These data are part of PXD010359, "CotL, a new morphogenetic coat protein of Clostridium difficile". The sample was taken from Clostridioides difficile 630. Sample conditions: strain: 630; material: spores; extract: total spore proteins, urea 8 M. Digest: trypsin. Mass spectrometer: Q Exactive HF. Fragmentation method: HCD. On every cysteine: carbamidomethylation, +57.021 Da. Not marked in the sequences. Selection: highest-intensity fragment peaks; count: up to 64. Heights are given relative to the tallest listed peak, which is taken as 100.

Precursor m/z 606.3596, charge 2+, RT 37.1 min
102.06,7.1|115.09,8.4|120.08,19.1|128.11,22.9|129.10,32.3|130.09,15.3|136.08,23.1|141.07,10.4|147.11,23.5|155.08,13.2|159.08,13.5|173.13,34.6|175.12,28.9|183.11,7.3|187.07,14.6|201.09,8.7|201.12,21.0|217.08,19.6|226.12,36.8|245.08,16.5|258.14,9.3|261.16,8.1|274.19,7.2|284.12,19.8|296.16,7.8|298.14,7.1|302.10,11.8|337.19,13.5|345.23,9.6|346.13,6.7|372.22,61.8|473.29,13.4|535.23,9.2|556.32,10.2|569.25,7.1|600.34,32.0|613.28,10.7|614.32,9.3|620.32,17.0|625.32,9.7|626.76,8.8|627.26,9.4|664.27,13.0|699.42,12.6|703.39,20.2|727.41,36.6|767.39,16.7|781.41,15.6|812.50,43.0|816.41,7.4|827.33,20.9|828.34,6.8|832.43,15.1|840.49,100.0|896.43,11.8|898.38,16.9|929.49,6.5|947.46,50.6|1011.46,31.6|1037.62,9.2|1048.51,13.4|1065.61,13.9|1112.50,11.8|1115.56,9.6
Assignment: SLREQLLPQK, 99%
Chemical formula: C53H94N16O16
Theoretical neutral mass: 1210.7034 Da
Precursor error: +1.1 ppm
Share of listed intensity explained: 37%
From protein: Threonine-phosphate decarboxylase (CD630_26920, Q183C6)
Position in protein: 310-319
Species: Clostridioides difficile
Stretches of unproven order: S1-L2, R3-Q5, P8-Q9
Explained peaks:
| m/z | ion |
|---|---|
| 147.11 | y1 |
| 372.22 | y3 |
| 201.12 | b2 |
| 614.32 | b5 |
| 727.41 | b6 |
| 840.49 | b7 |
| 1065.61 | b9 |
| 129.10 | y1-18 |
| 130.09 | y1-17 |
| 258.14 | y2-17 |
| 183.11 | b2-18 |
| 173.13 | a2 |
| 699.42 | a6 |
| 812.50 | a7 |
| 102.06 | imm(E) |
Likely interfering peptide: VTDEFM(ox)QAVR, charge 2, m/z 606.29; its peaks: y1 175.12, y2 274.19, y3 345.23, y4 473.29, y5 620.32, y6 767.39, y7 896.43, y8 1011.46